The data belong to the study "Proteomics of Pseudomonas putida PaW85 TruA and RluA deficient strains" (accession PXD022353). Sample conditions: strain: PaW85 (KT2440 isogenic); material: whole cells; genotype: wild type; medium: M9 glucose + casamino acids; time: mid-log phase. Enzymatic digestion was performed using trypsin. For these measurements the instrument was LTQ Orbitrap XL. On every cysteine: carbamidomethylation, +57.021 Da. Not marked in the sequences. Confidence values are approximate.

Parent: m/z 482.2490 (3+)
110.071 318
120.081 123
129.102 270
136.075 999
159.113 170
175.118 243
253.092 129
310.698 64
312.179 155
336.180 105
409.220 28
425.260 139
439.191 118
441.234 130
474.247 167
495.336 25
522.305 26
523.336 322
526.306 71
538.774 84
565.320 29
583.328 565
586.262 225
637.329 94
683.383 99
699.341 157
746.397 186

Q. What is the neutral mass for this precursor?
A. First m/z − 1.00728, then × 3: 1443.725 Da.

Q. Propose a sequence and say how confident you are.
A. SVHDFLYGTLHR - 99%

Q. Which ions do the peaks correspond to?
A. 110.071 immonium H; 120.081 immonium F; 136.075 immonium Y; 159.113 a2+; 175.118 y1+; 253.092 internal HD; 312.179 y2+; 409.220 internal GTLH; 425.260 y3+; 439.191 b4+; 526.306 y4+; 565.320 y5-H2O+; 583.328 y5+; 586.262 b5+; 699.341 b6+; 746.397 y6+

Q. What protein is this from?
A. DNA mismatch repair protein MutL (mutL, Q88DD1), residues 320 to 331.

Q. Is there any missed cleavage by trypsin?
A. The peptide contains none.